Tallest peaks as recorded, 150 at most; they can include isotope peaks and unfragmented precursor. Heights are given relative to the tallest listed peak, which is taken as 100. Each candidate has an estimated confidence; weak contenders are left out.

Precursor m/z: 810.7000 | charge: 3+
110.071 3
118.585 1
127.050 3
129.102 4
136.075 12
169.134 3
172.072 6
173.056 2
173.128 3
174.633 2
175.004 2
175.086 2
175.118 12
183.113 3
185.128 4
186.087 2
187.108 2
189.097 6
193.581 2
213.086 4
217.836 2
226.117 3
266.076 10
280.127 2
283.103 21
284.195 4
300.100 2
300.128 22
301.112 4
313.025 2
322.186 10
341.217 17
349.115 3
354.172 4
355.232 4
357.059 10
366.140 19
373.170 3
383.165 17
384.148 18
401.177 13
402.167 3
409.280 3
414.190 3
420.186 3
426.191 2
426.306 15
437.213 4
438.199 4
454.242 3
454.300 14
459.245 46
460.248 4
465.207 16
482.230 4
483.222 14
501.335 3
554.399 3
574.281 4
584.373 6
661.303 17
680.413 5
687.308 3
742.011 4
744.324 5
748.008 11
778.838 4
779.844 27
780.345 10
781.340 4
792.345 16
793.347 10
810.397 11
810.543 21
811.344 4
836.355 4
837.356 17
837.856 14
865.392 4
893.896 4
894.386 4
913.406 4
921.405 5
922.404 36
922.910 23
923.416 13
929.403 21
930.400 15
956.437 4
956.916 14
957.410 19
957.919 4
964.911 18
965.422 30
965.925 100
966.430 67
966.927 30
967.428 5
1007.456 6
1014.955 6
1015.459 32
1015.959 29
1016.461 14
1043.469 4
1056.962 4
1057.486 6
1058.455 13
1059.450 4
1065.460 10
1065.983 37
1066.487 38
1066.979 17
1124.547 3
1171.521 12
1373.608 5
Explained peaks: 175.118 -> y1 +R | 322.186 -> y2 +F | 459.245 -> y3 +H | 661.303 -> y5 +SD | 792.345 -> y6 +M | 929.403 -> y7 +H | 465.207 -> y7²⁺ | 1058.455 -> y8 +E | 1171.521 -> y9 +L | 1373.608 -> y10 +W[+15.9949] | 687.308 -> y10²⁺ | 744.324 -> y11²⁺ +N | 779.844 -> y12²⁺ +A | 837.356 -> y13²⁺ +D | 893.896 -> y14²⁺ +L | 922.404 -> y15²⁺ +G | 965.925 -> y16²⁺ +S | 1015.459 -> y17²⁺ +V | 1065.983 -> y18²⁺ +T | 172.072 -> b2 +NG | 300.128 -> b3 +Q | 401.177 -> b4 +T | 1057.486 -> b11 | 913.406 -> y15-H2O²⁺ | 956.916 -> y16-H2O²⁺ | 957.410 -> y16-NH3²⁺ | 283.103 -> b3-NH3 | 383.165 -> b4-H2O | 384.148 -> b4-NH3 | 482.230 -> b5-H2O | 483.222 -> b5-NH3 | 186.087 -> int(GQ) | 187.108 -> int(VS) | 301.112 -> int(DAN) | 373.170 -> int(SGLD) | 110.071 -> imm. H | 460.248 -> y3 isotope | 780.345 -> y12²⁺ isotope | 793.347 -> y6 isotope | 837.856 -> y13²⁺ isotope | 922.910 -> y15²⁺ isotope | 923.416 -> y15²⁺ 2nd isotope | 930.400 -> y7 isotope | 957.919 -> y16-NH3²⁺ isotope | 966.430 -> y16²⁺ isotope | 966.927 -> y16²⁺ 2nd isotope | 967.428 -> y16²⁺ 3rd isotope | 1015.959 -> y17²⁺ isotope | 1016.461 -> y17²⁺ 2nd isotope | 1059.450 -> y8 isotope | 1066.487 -> y18²⁺ isotope
Match: NGQTVSGLDANW[+15.9949]LEHMSDHFR (near certain, 99%)
Precursor error: -1.5 ppm | Matched intensity: 70% | Backbone bonds with an ion: 18 of 20 | Species: Homo sapiens | Order taken from the database: N1-G2, S17-D18

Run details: The sample under study is from Homo sapiens. The proteins underwent trypsin digestion. Precursor fragmentation: HCD.